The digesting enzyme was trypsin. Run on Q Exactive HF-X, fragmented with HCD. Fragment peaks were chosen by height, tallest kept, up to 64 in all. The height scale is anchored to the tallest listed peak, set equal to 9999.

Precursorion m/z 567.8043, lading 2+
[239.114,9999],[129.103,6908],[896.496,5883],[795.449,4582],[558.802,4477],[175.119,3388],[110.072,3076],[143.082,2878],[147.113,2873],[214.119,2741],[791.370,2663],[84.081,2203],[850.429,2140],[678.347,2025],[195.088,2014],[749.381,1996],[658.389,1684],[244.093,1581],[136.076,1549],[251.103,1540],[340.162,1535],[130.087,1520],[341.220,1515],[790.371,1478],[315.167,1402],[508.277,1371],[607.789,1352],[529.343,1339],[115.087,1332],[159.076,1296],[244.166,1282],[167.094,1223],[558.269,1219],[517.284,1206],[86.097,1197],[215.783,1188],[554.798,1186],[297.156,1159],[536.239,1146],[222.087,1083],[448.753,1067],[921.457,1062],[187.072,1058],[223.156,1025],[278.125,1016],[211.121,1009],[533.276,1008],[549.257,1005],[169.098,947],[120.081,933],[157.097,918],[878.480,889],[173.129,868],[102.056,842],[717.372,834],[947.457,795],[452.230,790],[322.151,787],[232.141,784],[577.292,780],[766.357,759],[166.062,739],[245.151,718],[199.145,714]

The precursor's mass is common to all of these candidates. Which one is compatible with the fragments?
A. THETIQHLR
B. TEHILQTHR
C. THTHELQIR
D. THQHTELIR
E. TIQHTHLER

The answer is C, THTHELQIR. The matched b and y ions number 5 for A, 2 for B, 9 for C, 5 for D and 2 for E.

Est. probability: 99%
What each peak is: 86.097 is imm(L/I), 102.056 is imm(E), 110.072 is imm(H), 175.119 is y1, 211.121 is a2, 239.114 is b2, 322.151 is b3-H2O, 340.162 is b3, 448.753 is y7^2, 508.277 is y8-H2O^2, 517.284 is y8^2, 529.343 is y4, 558.802 is precursor-H2O^2, 658.389 is y5, 795.449 is y6, 878.480 is y7-H2O, 896.496 is y7
Further peaks fit a co-eluting peptide: AAAATATEATTR (2+), giving 143.082 is b2, 214.119 is b3, 577.292 is y5, 678.347 is y6, 749.381 is y7, 850.429 is y8